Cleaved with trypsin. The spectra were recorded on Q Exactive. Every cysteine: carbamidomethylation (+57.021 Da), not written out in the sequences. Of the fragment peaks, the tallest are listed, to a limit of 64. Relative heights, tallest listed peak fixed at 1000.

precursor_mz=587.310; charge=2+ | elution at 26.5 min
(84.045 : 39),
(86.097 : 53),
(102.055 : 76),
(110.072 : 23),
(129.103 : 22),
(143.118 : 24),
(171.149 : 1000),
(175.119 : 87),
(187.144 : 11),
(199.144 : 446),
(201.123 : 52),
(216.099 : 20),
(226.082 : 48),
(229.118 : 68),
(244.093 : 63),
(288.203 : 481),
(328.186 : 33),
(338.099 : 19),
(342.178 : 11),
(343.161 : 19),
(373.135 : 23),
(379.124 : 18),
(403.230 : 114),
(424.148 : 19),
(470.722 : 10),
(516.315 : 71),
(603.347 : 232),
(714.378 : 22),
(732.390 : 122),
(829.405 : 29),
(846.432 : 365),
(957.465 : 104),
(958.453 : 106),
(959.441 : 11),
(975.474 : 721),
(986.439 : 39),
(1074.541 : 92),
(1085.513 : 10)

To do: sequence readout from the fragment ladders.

At charge 2+, a precursor m/z of 587.310 gives a neutral mass of 1172.605 Da.

The y ions, taken from the C-terminus, build up from water plus a proton (19.018):
y1 175.119: +156.101 = R
y2 288.203: +113.084 = L/I
y3 403.230: +115.027 = D
y4 516.315: +113.085 = L/I
y5 603.347: +87.032 = S
y6 732.390: +129.043 = E
y7 846.432: +114.042 = N
y8 975.474: +129.042 = E
y9 1074.541: +99.067 = V
Last y ion to MH+: 99.07 = V

b series, N-terminal residue first, counted from a proton (1.007):
b2 199.144: +198.137 = maybe V + V
b3 328.186: +129.042 = E

Answer: the peptide is VVENESLDLR, with calculated mass 1172.604 Da. The mass differences alone cannot distinguish L from I.

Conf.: confident
Peak identities: 84.045: immonium E-H2O, 86.097: immonium L/I, 102.055: immonium E, 171.149: a2+, 175.119: y1+, 199.144: b2+, 201.123: internal-SL, 216.099: internal-EN-CO, 226.082: internal-EN-H2O, 229.118: internal-VE, 244.093: internal-EN, 288.203: y2+, 328.186: b3+, 343.161: internal-VEN, 373.135: internal-ENE, 403.230: y3+, 516.315: y4+, 603.347: y5+, 714.378: y6-H2O+, 732.390: y6+, 829.405: y7-NH3+, 846.432: y7+, 957.465: y8-H2O+, 958.453: y8-NH3+, 959.441: y8-NH3+ iso1, 975.474: y8+, 1074.541: y9+